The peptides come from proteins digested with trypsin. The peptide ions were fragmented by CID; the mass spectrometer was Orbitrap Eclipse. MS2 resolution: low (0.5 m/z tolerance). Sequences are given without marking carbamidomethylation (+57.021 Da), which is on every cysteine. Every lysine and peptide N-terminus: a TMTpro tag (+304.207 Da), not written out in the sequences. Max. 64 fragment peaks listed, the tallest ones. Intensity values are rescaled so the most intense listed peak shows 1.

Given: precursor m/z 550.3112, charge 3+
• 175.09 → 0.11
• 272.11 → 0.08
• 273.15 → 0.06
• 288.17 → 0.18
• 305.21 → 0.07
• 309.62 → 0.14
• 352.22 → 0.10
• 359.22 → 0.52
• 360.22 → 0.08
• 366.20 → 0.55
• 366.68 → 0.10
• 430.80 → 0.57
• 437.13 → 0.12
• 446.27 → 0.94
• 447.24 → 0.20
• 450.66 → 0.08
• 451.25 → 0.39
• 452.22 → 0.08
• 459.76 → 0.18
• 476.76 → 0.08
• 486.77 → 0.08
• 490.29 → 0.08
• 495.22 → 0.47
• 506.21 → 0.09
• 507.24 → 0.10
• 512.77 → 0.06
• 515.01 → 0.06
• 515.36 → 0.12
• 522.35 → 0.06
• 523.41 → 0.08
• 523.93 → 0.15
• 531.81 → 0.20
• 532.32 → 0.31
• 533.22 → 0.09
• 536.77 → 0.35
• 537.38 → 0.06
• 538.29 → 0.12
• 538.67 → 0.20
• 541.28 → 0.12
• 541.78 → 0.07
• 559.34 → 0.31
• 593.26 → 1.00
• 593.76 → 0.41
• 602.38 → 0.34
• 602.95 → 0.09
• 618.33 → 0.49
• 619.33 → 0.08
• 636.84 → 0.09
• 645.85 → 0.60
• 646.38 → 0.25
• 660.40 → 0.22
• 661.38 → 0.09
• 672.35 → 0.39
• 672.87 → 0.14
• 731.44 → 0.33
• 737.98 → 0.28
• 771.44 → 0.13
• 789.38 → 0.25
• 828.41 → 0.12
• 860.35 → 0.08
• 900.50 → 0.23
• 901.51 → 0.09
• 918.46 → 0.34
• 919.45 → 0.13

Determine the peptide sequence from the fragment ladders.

From precursor m/z 550.3112 and charge 3+, the neutral mass comes to 1647.912 Da.

The y series goes from the C-terminus, and its starting value is water plus a proton (19.018):
y1 175.09: +156.07 = R
y2 288.17: +113.08 = L/I
y3 359.22: +71.05 = A
y4 446.27: +87.05 = S
y5 559.34: +113.07 = L/I
y6 660.40: +101.06 = T
y7 789.38: +128.98 = E
y8 918.46: +129.08 = E
Remaining mass between the last y ion and MH+: 730.46 = an unread stretch

The b ladder begins at 1.007 (a proton) and is read from the N-terminus:
b2 490.29: +489.28 = a mass that would fit A + N, or G + Q, after taking off the terminal +304.21
b3 618.33: +128.04 = Q
b4 731.44: +113.11 = L/I
b5 860.35: +128.91 = E

These singly charged ions give only part of the sequence: <gap 489.28>QLEETLSALR. Leu and Ile weigh the same, so both are written L.

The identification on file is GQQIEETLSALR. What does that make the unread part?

489.28: (+304.21)-GQ, 489.287 by calculation
Its calculated mass is 1647.912 Da, and the precursor gives 1647.912.

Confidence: secure
Peak assignments: 175.09: y1, 288.17: y2, 359.22: y3, 360.22: y3 M+1, 446.27: y4, 447.24: y4 M+1, 459.76: y8^2, 490.29: b2, 495.22: b6^2, 536.77: b7-18^2, 559.34: y5, 602.38: b8^2, 618.33: b3, 619.33: b3 M+1, 636.84: b9-18^2, 645.85: b9^2, 660.40: y6, 661.38: y6 M+1, 672.35: b10-18^2, 731.44: b4, 737.98: b11^2, 771.44: y7-18, 789.38: y7, 860.35: b5, 900.50: y8-18, 901.51: y8-18 M+1, 918.46: y8, 919.45: y8 M+1